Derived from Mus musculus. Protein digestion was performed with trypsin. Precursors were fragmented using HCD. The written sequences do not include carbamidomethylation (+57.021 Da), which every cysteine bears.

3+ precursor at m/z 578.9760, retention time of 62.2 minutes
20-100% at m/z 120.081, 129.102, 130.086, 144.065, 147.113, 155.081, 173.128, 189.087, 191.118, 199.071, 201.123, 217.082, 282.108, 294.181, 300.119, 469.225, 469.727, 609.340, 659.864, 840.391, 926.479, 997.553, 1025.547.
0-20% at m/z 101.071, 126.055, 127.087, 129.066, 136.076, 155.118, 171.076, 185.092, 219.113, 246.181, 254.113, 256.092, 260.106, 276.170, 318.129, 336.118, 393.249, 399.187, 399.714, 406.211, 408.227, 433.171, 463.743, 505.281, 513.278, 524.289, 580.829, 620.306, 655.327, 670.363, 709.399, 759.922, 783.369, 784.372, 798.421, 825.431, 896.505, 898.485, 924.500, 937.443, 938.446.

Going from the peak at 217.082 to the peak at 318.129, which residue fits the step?
Taking the difference yields 101.047, in agreement with threonine (T), residue mass 101.048.

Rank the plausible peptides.
DTTVTGLGRGQQQVFK
Chance of being right: 0.99
Could also be: none close

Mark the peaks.
mz,ion
101.071,immonium Q
120.081,immonium F
129.102,y1-H2O
130.086,y1-NH3
147.113,y1
173.128,int. TV-CO
189.087,a2
199.071,b2-H2O
201.123,int. TV
217.082,b2
276.170,y2-H2O
294.181,y2
300.119,b3-H2O
318.129,b3
393.249,y3
399.187,b4-H2O
524.289,y9(2+)
580.829,y10(2+)
609.340,y11(2+)
659.864,y12(2+)
709.399,y13(2+)
759.922,y14(2+)
Another precursor seems to contribute: FAPGYDVCVK, charge 2, m/z 578.28; its peaks: b2 219.113, y2 246.181, y3 406.211, y4 505.281, y5 620.306, y6 783.369, y7 840.391, y8 937.443